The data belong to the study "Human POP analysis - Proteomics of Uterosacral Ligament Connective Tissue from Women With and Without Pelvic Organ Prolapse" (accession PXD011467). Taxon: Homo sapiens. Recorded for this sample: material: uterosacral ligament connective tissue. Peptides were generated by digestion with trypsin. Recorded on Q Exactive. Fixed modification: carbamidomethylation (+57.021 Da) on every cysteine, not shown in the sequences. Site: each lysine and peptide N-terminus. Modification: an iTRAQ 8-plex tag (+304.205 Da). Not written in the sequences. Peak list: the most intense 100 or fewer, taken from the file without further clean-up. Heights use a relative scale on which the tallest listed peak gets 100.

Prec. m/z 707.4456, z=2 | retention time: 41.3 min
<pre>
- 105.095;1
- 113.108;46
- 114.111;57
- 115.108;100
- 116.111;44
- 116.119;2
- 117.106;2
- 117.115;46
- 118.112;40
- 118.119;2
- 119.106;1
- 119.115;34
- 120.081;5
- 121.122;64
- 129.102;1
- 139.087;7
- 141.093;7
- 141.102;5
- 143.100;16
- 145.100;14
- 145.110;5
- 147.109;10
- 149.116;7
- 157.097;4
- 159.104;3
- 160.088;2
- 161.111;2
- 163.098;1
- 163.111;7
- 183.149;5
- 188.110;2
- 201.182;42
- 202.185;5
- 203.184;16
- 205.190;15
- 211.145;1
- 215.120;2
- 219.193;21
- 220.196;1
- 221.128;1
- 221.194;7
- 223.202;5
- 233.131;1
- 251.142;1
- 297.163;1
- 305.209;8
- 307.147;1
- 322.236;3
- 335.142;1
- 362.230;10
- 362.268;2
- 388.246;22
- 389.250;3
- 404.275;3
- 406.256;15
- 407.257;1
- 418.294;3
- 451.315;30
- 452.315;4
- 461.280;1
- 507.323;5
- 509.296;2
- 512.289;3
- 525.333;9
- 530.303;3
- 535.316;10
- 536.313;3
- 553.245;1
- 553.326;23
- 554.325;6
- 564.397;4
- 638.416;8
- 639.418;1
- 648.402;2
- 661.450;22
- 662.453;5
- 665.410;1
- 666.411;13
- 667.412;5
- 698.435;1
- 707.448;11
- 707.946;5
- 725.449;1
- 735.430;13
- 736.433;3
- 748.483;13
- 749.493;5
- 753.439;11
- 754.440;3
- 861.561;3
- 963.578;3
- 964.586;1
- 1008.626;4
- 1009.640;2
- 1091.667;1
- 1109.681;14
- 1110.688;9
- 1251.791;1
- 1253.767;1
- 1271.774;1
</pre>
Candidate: TFISPIK, probability 0.99
Theoretical neutral mass: 1412.8853 Da; Precursor mass error: -6.1 ppm; Bonds covered: 6 of 6; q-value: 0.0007; Taxon: Homo sapiens
Assignments: 451.315 (y1), 564.397 (y2), 661.450 (y3), 748.483 (y4), 861.561 (y5), 1008.626 (y6), 406.256 (b1), 553.326 (b2), 666.411 (b3), 753.439 (b4), 963.578 (b6), 535.316 (b2-H2O), 648.402 (b3-H2O), 735.430 (b4-H2O), 525.333 (a2), 638.416 (a3), 725.449 (a4), 698.435 (p-H2O++), 707.448 (p++), 305.209 (tag ion), 113.108 (reporter), 114.111 (reporter), 115.108 (reporter), 116.111 (reporter), 116.119 (reporter), 117.106 (reporter), 117.115 (reporter), 118.112 (reporter), 118.119 (reporter), 119.106 (reporter), 119.115 (reporter), 121.122 (reporter), 407.257 (b1 iso1), 452.315 (y1 iso1), 554.325 (b2 iso1), 639.418 (a3 iso1), 662.453 (y3 iso1), 667.412 (b3 iso1), 707.946 (p++ iso1), 736.433 (b4-H2O iso1), 749.493 (y4 iso1), 754.440 (b4 iso1), 964.586 (b6 iso1)